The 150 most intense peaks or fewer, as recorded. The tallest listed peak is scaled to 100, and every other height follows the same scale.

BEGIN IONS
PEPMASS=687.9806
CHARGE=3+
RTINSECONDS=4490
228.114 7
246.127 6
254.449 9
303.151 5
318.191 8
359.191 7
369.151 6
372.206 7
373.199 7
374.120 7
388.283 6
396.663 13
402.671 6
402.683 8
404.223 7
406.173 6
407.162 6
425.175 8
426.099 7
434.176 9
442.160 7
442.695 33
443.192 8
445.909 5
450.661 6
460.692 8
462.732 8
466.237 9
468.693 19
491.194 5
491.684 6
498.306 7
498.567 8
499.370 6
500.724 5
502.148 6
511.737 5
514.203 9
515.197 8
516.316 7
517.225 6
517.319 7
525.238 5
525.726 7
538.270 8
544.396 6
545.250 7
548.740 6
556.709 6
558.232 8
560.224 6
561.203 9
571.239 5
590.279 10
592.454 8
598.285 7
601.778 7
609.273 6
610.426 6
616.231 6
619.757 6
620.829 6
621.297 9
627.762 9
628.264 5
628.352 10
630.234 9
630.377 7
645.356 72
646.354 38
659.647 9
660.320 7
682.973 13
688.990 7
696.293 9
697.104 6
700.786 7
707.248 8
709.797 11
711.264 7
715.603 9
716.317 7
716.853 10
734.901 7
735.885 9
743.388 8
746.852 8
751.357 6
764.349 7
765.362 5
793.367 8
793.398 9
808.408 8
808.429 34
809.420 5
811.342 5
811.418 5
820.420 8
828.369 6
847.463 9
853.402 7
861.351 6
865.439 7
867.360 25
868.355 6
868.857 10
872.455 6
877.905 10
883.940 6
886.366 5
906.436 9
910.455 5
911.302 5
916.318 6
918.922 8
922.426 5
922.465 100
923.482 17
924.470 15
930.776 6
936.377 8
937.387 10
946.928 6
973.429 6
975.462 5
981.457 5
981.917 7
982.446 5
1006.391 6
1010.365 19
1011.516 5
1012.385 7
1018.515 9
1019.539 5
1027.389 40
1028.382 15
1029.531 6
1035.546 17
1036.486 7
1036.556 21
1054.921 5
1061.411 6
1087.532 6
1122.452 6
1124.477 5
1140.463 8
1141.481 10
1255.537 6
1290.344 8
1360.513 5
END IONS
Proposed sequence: VAGHEDSNGC[Carbamidomethyl]INYEELVR (confidence 0.90)
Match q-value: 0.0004; From protein: Isoform Smooth muscle of Myosin light polypeptide 6 (MYL6, P60660-2); Organism: Homo sapiens; Cleavage: one end was not made by the enzyme; Stretches of unproven order: A2-D6, N8-G9, E15-R18
Assigned peaks:
- b8-H2O²⁺, 396.663
- b9-H2O²⁺, 425.175
- b9²⁺, 434.176
- y4-H2O, 498.306
- b10²⁺, 514.203
- y4, 516.316
- y9²⁺, 598.285
- b6, 609.273
- b12²⁺, 627.762
- b12²⁺ isotope, 628.264
- y5, 645.356
- y5 isotope, 646.354
- b7, 696.293
- b13-NH3²⁺, 700.786
- y6, 808.429
- b9, 867.360
- b16-NH3²⁺, 886.366
- y7, 922.465
- y17-NH3²⁺, 973.429
- y17²⁺, 981.917
- b10-NH3, 1010.365
- y8-NH3, 1018.515
- b10, 1027.389
- y8, 1035.546
- y8 isotope, 1036.556
- b11-H2O, 1122.452
- b11, 1140.463

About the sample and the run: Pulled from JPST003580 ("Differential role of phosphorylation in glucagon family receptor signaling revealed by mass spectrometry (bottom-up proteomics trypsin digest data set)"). The biological source of the sample is Homo sapiens. Experimental condition: strain: FreeStyle 293-F; material: cells; treatment: glucagon (1-29); dose: 1 µM; time: 10 min. Digested with trypsin.